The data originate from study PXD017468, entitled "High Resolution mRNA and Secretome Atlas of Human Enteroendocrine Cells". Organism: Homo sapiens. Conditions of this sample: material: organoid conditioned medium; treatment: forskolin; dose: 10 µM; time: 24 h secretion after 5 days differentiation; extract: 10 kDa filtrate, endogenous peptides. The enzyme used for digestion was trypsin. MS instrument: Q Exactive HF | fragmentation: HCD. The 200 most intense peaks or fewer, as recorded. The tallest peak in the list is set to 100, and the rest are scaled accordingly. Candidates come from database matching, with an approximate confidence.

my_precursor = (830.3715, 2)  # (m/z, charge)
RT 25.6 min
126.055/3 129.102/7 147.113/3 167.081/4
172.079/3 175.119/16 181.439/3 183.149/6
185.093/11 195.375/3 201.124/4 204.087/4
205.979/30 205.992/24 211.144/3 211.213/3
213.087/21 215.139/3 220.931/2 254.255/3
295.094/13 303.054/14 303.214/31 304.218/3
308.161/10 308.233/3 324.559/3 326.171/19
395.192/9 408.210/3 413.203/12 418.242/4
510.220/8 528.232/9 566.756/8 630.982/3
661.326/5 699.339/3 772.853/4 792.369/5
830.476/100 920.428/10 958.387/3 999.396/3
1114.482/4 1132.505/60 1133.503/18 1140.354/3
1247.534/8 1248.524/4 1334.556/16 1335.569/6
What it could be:
1. DPLSDPDQMNEDKR (99%)
PTMs: none
Chemical formula: C66H106N20O28S
Calculated mass: 1658.7206 Da
Precursor mass error: +4.7 ppm
Matched intensity: 55%
Source protein: Pro-glucagon (GCG, P01275)
Termini: one end was not made by the enzyme
Stretches of unproven order: P6-D7, N10-E11
Identified fragments:
175.12 → y1
303.21 → y2
418.24 → y3
661.33 → y5
792.37 → y6
920.43 → y7
1132.51 → y9
566.76 → y9++
1247.53 → y10
1334.56 → y11
772.85 → y13++
213.09 → b2
326.17 → b3
413.20 → b4
528.23 → b5
308.16 → b3-H2O
395.19 → b4-H2O
510.22 → b5-H2O
185.09 → a2
183.15 → PL-CO internal
201.12 → LS internal
211.14 → PL internal
304.22 → y2 isotope
1133.50 → y9 isotope
1335.57 → y11 isotope